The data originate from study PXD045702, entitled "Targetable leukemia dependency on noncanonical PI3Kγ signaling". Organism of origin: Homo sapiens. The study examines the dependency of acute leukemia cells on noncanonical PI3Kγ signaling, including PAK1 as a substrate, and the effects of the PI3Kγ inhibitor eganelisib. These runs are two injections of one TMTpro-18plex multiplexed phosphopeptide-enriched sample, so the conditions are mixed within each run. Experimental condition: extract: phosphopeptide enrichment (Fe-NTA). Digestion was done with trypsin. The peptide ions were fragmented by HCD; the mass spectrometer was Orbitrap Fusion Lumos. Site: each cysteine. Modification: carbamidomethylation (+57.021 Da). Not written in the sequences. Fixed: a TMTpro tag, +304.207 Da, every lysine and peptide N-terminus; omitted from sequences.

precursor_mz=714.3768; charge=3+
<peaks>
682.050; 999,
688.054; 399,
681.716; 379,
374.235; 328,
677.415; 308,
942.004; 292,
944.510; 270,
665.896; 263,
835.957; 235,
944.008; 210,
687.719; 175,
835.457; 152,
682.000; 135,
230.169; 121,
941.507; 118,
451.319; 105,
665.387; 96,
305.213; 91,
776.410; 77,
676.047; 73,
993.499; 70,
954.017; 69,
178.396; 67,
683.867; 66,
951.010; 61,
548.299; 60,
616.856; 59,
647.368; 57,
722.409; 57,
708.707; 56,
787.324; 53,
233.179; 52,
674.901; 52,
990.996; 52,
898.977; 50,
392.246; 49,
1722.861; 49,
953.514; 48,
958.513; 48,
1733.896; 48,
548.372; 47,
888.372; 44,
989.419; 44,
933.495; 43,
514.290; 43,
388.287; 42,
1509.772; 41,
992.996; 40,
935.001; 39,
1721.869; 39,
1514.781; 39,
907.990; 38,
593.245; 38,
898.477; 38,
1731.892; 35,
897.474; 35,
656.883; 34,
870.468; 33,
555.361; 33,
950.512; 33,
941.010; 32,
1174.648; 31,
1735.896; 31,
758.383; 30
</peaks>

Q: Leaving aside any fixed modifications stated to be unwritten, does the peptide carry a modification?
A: Yes, as follows: phosphorylation on S1.

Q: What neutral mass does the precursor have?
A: M = (m/z − 1.00728) × 3 = 2140.109 Da.

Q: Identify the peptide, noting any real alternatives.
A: S[Phospho]PESCSKPEK (high, 95%)

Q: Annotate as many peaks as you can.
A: 305.213: tag ion | 451.319: y1+ | 555.361: y4++ | 677.415: y3+ | 681.716: prec-H3PO4+++ | 683.867: b7-H3PO4++ | 722.409: y7++ | 835.457: y9++ | 835.957: y9++ isotope

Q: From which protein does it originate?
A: Protein ENL (MLLT1, Q03111), residues 475 to 484.

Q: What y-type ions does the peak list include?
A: y1, y3, y4, y7 and y9.

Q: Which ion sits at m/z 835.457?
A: The peak at m/z 835.457 belongs to y9++, i.e. the last 9 residues (PESCSKPEK), charge 2+.